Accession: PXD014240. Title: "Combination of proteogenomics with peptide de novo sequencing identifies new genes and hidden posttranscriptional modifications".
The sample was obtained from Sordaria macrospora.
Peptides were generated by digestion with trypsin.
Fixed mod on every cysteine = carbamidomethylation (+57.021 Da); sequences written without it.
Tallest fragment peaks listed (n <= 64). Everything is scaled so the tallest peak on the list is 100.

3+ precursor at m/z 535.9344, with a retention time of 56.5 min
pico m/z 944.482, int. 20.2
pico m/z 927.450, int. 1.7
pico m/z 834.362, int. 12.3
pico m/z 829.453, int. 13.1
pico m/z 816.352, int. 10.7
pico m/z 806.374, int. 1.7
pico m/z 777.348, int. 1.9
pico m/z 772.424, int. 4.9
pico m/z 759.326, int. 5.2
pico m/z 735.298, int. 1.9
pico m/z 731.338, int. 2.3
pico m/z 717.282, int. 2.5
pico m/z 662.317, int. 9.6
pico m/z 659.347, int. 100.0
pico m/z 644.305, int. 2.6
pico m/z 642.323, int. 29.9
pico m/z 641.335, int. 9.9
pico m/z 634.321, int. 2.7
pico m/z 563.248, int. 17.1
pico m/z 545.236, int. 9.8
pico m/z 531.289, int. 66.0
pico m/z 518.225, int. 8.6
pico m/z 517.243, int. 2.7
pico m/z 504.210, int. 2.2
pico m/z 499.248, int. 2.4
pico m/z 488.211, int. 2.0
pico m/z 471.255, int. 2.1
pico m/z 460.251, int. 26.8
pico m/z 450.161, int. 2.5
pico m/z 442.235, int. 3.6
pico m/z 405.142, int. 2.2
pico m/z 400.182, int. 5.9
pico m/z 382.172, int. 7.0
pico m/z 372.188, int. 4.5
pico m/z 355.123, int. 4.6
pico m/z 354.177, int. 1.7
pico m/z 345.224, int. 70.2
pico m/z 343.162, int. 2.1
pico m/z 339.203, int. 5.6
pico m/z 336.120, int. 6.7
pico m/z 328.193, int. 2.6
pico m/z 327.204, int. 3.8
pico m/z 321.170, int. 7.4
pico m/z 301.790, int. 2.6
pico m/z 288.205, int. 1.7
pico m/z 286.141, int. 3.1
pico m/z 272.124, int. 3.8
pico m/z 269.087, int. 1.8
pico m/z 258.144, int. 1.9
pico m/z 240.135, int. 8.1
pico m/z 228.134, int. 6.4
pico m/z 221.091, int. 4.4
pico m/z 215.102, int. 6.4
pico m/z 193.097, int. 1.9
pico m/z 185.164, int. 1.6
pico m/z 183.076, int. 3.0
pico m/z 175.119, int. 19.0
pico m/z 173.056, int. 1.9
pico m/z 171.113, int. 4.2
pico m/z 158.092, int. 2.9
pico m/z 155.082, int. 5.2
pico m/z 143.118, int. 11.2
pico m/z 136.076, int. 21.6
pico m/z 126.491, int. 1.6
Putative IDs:
  YGDGGLVDGIQADGLR | near certain, 99%
Formula: C68H108N20O25
Calculated mass: 1604.7794 Da
Intensity explained: 86%
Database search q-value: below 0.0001
Protein: acetyl-CoA C-acetyltransferase (SMACR_05789, A0A8S8ZIR3)
Position in protein: 139-154
Protein's organism: Sordaria macrospora
Precursor neutral mass: 1604.781 Da
Order not fixed by the main ion series: Y1-G2
Fragment matches: 136.076 imm. Y | 143.118 GL-CO internal | 158.092 y1-NH3 | 171.113 GL internal | 173.056 GD internal | 175.119 y1 | 193.097 a2 | 215.102 VD internal | 221.091 b2 | 228.134 GGL internal | 272.124 VDG internal | 286.141 DGI internal | 288.205 y2 | 321.170 y6-H2O²⁺ | 327.204 GGLV internal | 328.193 y3-NH3 | 336.120 b3 | 343.162 DGGL internal | 345.224 y3 | 442.235 y4-H2O | 450.161 b5 | 460.251 y4 | 531.289 y5 | 545.236 b6-H2O | 563.248 b6 | 634.321 a7 | 641.335 y6-H2O | 642.323 y6-NH3 | 644.305 b7-H2O | 659.347 y6 | 662.317 b7 | 759.326 b8-H2O | 772.424 y7 | 777.348 b8 | 816.352 b9-H2O | 829.453 y8 | 834.362 b9 | 927.450 y9-NH3 | 944.482 y9